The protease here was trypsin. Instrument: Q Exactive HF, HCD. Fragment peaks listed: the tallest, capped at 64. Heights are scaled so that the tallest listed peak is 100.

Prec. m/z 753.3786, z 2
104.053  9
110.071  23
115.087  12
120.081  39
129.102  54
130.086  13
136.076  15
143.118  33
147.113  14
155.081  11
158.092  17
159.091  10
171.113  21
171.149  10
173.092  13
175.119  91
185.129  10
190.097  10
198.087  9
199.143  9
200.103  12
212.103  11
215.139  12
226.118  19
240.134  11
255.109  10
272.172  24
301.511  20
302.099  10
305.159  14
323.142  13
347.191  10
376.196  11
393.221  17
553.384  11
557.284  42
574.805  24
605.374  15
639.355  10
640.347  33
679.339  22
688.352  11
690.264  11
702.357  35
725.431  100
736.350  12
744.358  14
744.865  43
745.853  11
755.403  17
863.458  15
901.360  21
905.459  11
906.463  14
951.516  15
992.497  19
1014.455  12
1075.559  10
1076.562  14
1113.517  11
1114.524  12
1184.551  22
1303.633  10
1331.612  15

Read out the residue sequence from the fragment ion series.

Precursor (2+) at m/z 753.3786: neutral mass 1504.743 Da.

The y-ion series, read from the C-terminus, with a start of 19.018 (water plus a proton):
y1 175.119: +156.101 = R
y3 393.221: +218.102 = perhaps A + F (order unknown)
y5 605.374: +212.153 = perhaps L/I + V (order unknown)
y7 863.458: +258.084 = a gap consistent with E + E
y8 992.497: +129.039 = E
Subtract the last y ion from the whole peptide (MH+): 513.25 = a stretch of undetermined residues

b ladder (N-terminus first), start = proton (1.007):
b(n) 901.360: +900.353 = a stretch of undetermined residues
b(n) 1014.455: +113.095 = L/I
b(n) 1113.517: +99.062 = V
b(n) 1184.551: +71.034 = A
b(n) 1331.612: +147.061 = F
How far from the last b ion to MH+ minus water? 156.13 = R

So far the sequence reads [513.25]E[258.084]LVAFR, with masses in place of the unread parts. I and L are not distinguished.

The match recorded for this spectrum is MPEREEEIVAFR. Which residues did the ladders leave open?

- MPER: calculated 513.237, observed 513.25
- EE: calculated 258.085, observed 258.084
Whole peptide: calculated 1504.734 Da, measured 1504.743.

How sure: 0.99
Fragment ions:
- Imm-M, 104.053
- Imm-F, 120.081
- y1-NH3+, 158.092
- y1+, 175.119
- y2-NH3+, 305.159
- y3-NH3+, 376.196
- y3+, 393.221
- y9++, 574.805
- y5+, 605.374
- y11-NH3++, 679.339
- p-H2O++, 744.358
- p-NH3++, 744.865
- y7+, 863.458
- b7+, 901.360
- y8+, 992.497
- b8+, 1014.455
- b9+, 1113.517
- b9+ 13C, 1114.524
- b10+, 1184.551
- a11+, 1303.633
- b11+, 1331.612